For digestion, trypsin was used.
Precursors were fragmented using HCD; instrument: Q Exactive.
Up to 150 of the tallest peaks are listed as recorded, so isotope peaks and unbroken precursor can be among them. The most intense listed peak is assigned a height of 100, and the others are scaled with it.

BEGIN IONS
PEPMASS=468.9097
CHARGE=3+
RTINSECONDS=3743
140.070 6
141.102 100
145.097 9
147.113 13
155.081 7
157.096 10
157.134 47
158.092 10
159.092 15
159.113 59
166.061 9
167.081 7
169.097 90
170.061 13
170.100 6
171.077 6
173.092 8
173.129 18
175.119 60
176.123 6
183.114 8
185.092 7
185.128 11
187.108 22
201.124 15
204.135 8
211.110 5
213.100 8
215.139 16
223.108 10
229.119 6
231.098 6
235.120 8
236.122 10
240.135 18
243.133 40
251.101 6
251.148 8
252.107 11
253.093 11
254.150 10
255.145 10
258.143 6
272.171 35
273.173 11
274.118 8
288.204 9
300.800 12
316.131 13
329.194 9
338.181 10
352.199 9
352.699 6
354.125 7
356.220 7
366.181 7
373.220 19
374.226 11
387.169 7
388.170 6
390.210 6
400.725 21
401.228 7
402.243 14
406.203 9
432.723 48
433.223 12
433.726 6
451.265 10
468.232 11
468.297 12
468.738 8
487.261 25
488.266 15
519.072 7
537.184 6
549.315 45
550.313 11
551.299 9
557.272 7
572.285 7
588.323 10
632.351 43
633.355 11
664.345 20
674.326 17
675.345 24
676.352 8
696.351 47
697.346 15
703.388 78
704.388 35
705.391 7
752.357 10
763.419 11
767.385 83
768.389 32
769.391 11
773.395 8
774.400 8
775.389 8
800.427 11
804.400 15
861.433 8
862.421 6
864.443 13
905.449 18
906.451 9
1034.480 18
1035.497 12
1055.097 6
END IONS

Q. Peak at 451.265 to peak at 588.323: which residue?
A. Gap of 137.058 observed, consistent with residue mass 137.059 for histidine (H).

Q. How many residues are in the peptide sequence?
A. 12 amino acid residues.

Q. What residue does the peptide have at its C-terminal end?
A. It is arginine (R).

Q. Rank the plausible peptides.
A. ALSVETESHIYR
Estimated confidence: 99%

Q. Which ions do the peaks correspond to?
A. y1 = 175.119 | a2 = 157.134 | y5 = 675.345 | y7 = 905.449 | y8 = 1034.480 | y6 = 804.400 | b2 = 185.128 | y1-NH3 = 158.092 | y3 = 451.265 | y4 = 588.323 | b3-H2O = 254.150 | y2 = 338.181 | y7 M+1 = 906.451 | y5 M+1 = 676.352 | y1 M+1 = 176.123
Likely interfering peptide: APAM[+15.9949]FNIR (2+), giving b2 = 169.097 | b3 = 240.135 | y2 = 288.204 | b4 = 387.169 | y3 = 402.243 | y4 = 549.315 | y5 = 696.351 | y6 = 767.385 | y7 = 864.443